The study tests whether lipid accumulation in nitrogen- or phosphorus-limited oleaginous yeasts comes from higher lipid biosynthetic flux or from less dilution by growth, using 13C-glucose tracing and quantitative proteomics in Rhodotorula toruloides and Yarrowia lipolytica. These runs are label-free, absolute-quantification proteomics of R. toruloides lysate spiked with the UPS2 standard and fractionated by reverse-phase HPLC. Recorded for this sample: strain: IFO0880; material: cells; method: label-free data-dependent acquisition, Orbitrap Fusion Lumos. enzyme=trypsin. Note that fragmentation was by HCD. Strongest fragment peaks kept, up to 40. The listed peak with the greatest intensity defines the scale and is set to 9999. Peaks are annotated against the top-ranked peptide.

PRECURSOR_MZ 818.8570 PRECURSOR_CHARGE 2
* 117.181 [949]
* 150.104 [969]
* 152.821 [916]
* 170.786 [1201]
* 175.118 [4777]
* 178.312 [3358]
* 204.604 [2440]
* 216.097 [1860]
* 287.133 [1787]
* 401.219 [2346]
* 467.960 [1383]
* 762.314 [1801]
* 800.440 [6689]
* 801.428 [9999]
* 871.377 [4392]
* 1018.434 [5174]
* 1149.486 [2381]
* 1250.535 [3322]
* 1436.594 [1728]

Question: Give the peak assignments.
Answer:
m/z 1018.43: y7
m/z 175.12: y1
m/z 871.38: y6
m/z 1250.54: y9
m/z 1149.49: y8
m/z 762.31: y12++
m/z 1436.59: y11

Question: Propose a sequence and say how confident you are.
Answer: ISGETMFTTC[Nethylmaleimide]EHR, 0.99

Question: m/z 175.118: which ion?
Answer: The peak at m/z 175.118 belongs to y1, i.e. the last residue (R), charge 1+.

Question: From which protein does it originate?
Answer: Clathrin heavy chain (FGENESH: predicted gene_5.177, A0A0K3CHW1, Rhodotorula toruloides), residues 310 to 322; the same sequence is also encoded elsewhere (other genes: 2).

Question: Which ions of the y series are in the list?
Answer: y1, y6, y7, y8, y9, y11 and y12.